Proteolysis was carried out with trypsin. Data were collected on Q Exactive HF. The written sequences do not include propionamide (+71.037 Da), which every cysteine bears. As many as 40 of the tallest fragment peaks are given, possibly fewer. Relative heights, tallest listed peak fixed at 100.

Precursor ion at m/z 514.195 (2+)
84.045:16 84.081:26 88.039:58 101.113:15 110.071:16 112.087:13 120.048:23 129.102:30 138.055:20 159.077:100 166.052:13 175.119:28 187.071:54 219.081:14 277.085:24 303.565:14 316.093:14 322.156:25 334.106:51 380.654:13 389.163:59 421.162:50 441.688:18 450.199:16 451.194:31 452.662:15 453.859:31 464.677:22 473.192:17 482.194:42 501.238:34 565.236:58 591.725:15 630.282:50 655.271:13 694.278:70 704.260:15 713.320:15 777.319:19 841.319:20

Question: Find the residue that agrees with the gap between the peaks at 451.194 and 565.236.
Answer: Between the peaks lies a gap of 114.042, matching asparagine (N), for which the residue mass is 114.043.

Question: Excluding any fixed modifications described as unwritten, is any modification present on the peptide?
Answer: Yes, this peptide has oxidation on M3 and oxidation on M7.

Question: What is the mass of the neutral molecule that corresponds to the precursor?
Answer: The m/z less the proton mass (1.00728), all multiplied by 2, is 1026.375 Da.

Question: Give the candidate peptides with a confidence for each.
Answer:
* DAM[+15.9949]ENEM[+15.9949]R (near certain)

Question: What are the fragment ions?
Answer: 159.077 is a2 | 694.278 is y5 | 389.163 is y6-CH4SO++ | 565.236 is y4 | 88.039 is a1 | 187.071 is b2 | 334.106 is b3 | 630.282 is y5-CH4SO | 421.162 is y6++ | 482.194 is precursor-CH4SO++ | 501.238 is y4-CH4SO | 451.194 is y3 | 175.119 is y1 | 322.156 is y2 | 277.085 is internal M[+15.9949]E | 841.319 is y6 | 777.319 is y6-CH4SO | 84.045 is imm(E-H2O) | 219.081 is internal AM[+15.9949] | 316.093 is b3-H2O | 112.087 is imm(R-NH3)

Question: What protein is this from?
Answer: MICOS complex subunit MIC60 (IMMT, F1MXX0), residues 457 to 464.

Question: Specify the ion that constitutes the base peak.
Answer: For m/z 159.077, the assignment is a2: the first 2 residues (DA), charge 1+, minus CO.

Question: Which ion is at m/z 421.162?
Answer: m/z 421.162 is identified as y6++, representing the last 6 residues (MENEMR), charge 2+.

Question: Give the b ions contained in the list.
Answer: b2 and b3.